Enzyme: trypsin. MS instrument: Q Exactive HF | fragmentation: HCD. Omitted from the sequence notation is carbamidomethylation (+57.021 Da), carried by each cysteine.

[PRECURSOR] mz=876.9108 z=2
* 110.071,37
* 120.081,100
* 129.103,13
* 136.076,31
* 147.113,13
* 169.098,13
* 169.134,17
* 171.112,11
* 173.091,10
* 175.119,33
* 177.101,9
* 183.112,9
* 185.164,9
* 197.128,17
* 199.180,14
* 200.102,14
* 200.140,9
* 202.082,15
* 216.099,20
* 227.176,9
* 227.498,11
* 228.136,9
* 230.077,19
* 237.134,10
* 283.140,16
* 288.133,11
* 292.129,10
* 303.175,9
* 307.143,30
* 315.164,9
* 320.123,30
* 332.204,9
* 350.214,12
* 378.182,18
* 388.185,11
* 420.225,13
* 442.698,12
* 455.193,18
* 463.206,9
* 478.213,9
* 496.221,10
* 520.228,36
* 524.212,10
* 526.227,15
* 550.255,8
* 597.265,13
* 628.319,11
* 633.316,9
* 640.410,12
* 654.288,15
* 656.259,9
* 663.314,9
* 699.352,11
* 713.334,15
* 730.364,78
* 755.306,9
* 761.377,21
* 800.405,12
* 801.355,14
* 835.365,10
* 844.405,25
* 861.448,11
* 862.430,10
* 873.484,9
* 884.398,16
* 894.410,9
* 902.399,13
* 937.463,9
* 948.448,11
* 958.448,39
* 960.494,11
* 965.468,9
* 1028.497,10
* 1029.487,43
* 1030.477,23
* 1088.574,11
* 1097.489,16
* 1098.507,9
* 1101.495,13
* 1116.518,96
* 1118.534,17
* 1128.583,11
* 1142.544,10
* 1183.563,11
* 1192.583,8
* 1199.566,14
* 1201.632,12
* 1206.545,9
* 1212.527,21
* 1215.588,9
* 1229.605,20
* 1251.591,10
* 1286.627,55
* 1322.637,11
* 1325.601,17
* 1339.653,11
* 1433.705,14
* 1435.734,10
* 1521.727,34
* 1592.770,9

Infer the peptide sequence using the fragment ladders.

The uncharged mass of the precursor at m/z 876.9108 (2+) is 1751.807 Da.

Take water plus a proton (19.018) as the start and read the y series from the C-terminus:
y1 175.119: +156.101 = R
y2 303.175: +128.056 = Q
y3 463.206: +160.031 = C(+57.02)
y4 520.228: +57.022 = G
y5 633.316: +113.088 = L/I
y6 730.364: +97.048 = P
y7 844.405: +114.041 = N
y8 958.448: +114.043 = N
y9 1029.487: +71.039 = A
y10 1116.518: +87.031 = S
y11 1229.605: +113.087 = L/I
y12 1286.627: +57.022 = G
y13 1433.705: +147.078 = F
Subtract the last y ion from the whole peptide (MH+): 319.11 = a gap (residues unknown)

b series, reading in from the N-terminus, initial value a proton (1.007):
b ion 320.123: +319.116 = a gap (residues unknown)
b ion 524.212: +204.089 = maybe F + G; order not shown

Putting the steps together: [319.116 Da]FGLSANNPLGCQR. This is not a full sequence. I and L are not distinguished.

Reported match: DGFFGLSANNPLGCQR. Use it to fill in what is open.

The gap of 319.116 is DGF, calculated 319.117.
The peptide's calculated mass is 1751.805 Da.

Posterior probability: 0.99
Ions assigned:
mz,ion
120.08,imm F
175.12,y1
292.13,a3
303.18,y2
320.12,b3
463.21,y3
496.22,a5
520.23,y4
524.21,b5
550.26,y10-NH3²⁺
633.32,y5
713.33,y6-NH3
730.36,y6
844.41,y7
958.45,y8
1029.49,y9
1098.51,y10-H2O
1116.52,y10
1215.59,b12-H2O
1229.61,y11
1286.63,y12
1433.71,y13